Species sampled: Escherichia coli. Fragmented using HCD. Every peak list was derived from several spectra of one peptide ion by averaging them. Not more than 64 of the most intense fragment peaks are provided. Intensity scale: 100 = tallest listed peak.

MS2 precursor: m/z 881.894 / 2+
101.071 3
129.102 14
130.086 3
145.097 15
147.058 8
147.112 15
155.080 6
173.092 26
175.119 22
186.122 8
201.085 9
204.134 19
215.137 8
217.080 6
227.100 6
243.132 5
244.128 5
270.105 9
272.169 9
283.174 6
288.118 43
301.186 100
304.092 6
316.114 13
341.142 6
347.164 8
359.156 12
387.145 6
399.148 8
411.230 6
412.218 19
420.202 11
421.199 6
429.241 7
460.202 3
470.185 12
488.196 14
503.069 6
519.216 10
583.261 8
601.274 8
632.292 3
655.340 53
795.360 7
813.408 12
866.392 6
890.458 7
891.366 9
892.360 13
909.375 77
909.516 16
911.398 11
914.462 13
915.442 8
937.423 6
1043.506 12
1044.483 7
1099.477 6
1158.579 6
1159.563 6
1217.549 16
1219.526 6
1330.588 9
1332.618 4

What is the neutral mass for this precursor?
1761.773 Da, calculated as (m/z − 1.00728) × 2.

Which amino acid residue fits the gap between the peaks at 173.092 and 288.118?
Gap 115.026: aspartate (D), residue mass 115.027.

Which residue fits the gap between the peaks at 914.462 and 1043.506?
That is a gap of 129.044, so it matches glutamate (E) (residue mass 129.043).

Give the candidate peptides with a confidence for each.
TADAELC[Oxidation]ETGTPEQPGK 99%

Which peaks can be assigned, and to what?
147.112 (y1); 204.134 (y2); 301.186 (y3); 429.241 (y4); 655.340 (y6); 813.408 (y8); 914.462 (y9); 1043.506 (y10); 173.092 (b2); 288.118 (b3); 359.156 (b4); 488.196 (b5); 601.274 (b6); 129.102 (y1-H2O); 130.086 (y1-NH3); 186.122 (y2-H2O); 283.174 (y3-H2O); 411.230 (y4-H2O); 412.218 (y4-NH3); 155.080 (b2-H2O); 270.105 (b3-H2O); 341.142 (b4-H2O); 470.185 (b5-H2O); 145.097 (a2); 460.202 (a5); 201.085 (internal AE); 215.137 (internal EL-CO); 227.100 (internal PE); 243.132 (internal EL); 316.114 (internal DAE); 387.145 (internal ADAE); 101.071 (imm(Q))

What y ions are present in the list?
y1, y2, y3, y4, y6, y8, y9 and y10.

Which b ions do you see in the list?
b2, b3, b4, b5 and b6.

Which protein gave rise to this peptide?
Ribosomal RNA small subunit methyltransferase B (rsmB, P36929), residues 393 to 409.

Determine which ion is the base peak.
At m/z 301.186: y3, corresponding to the last 3 residues (PGK), charge 1+.